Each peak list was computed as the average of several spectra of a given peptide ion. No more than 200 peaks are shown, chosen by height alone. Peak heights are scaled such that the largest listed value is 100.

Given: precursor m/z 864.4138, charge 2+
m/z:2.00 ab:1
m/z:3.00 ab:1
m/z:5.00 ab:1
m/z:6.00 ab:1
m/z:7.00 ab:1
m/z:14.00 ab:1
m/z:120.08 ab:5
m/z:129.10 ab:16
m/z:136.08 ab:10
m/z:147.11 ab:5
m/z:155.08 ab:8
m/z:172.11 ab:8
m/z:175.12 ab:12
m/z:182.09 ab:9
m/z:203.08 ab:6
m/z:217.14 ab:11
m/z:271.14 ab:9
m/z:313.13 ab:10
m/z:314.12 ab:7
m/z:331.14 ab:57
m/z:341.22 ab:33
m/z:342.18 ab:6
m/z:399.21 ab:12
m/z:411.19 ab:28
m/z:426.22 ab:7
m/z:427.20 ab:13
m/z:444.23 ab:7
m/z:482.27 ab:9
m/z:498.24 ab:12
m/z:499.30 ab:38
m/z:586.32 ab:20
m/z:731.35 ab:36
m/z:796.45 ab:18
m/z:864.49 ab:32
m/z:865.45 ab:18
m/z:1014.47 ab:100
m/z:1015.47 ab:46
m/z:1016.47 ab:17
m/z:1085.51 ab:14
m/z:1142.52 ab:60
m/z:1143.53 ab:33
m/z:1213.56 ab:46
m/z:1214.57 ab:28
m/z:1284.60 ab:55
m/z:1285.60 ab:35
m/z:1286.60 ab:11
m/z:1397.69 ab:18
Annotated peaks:
y1: 175.12
y4: 499.30
y6: 731.35
y9: 1014.47
y10: 1085.51
y11: 1142.52
y12: 1213.56
y13: 1284.60
y14: 1397.69
b3: 331.14
b4: 444.23
y4-17: 482.27
b2-18: 182.09
b3-18: 313.13
b3-17: 314.12
b4-18: 426.22
b4-17: 427.20
b5-17: 498.24
a2: 172.11
int AM: 203.08
int AAGA: 271.14
y9 13C: 1015.47
y9 13C2: 1016.47
y11 13C: 1143.53
y12 13C: 1214.57
y13 13C: 1285.60
y13 13C2: 1286.60
Candidate peptides:
1. QAMIAAGAPADCEPQVR: 0.99
Mods: none | Chemical formula: C71H118N22O24S2 | Theoretical neutral mass: 1726.8131 Da | Share of listed intensity explained: 76% | Protein match: Arginine--tRNA ligase (argS, P11875) | Protein positions: 13-29 | Species: Escherichia coli

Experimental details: This sample is of Escherichia coli origin. Precursors were fragmented using HCD.